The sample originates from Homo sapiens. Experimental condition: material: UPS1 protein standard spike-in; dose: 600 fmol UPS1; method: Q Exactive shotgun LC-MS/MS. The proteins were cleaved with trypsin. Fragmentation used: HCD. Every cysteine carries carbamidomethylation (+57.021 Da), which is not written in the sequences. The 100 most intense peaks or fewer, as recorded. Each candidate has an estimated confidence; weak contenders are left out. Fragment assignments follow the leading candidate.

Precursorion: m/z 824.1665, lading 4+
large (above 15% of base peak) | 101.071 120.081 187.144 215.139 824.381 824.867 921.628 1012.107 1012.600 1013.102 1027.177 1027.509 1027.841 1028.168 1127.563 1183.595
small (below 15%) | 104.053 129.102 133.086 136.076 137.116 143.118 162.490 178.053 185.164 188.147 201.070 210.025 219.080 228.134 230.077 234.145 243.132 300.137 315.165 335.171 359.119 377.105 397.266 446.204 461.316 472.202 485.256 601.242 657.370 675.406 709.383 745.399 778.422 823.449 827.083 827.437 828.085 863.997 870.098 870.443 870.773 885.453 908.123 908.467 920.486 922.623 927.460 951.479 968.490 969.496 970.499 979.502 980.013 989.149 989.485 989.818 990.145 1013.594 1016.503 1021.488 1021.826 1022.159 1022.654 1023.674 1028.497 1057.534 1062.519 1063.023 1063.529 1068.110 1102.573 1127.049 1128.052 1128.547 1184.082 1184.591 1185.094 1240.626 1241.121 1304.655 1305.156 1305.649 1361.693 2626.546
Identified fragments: 234.145 y2 +SK; 709.383 y6; 485.256 y8^2 +PY; 968.490 y16^2; 1062.519 y18^2 +GM; 1127.049 y19^2 +E; 1183.595 y20^2 +I; 827.083 y21^3 +I; 1304.655 y22^2 +E; 870.098 y22^3; 989.149 y25^3 +DEL; 1027.177 y26^3 +N; 215.139 b2 +TL; 129.102 y1-H2O; 951.479 y8-H2O; 187.144 a2; 359.119 internal NDE; 446.204 internal EGMK; 472.202 internal LNDE; 104.053 Imm-M; 120.081 Imm-F; 136.076 Imm-Y; 188.147 a2 M+1; 989.485 y25^3 M+1; 989.818 y25^3 M+2; 990.145 y25^3 M+3; 1027.509 y26^3 M+1; 1027.841 y26^3 M+2; 1028.168 y26^3 M+3; 1063.023 y18^2 M+1; 1063.529 y18^2 M+2; 1305.156 y22^2 M+1; 1305.649 y22^2 M+2
Call: TLNDELEIIEGMKFDRGYISPYFINTSK
Certainty: confident, 99%
Runners-up: none in contention
Monoisotopic mass: 3292.6326 Da; Precursor error: +1.3 ppm; From protein: 60 kDa heat shock protein, mitochondrial (HSPD1, P10809); Location: 206-233; Taxon: Homo sapiens; Precursor neutral mass: 3292.637 Da; Order not fixed by the main ion series: T1-L2, D4-L6, G11-M12, K13-S20, P21-Y22, F23-T26, S27-K28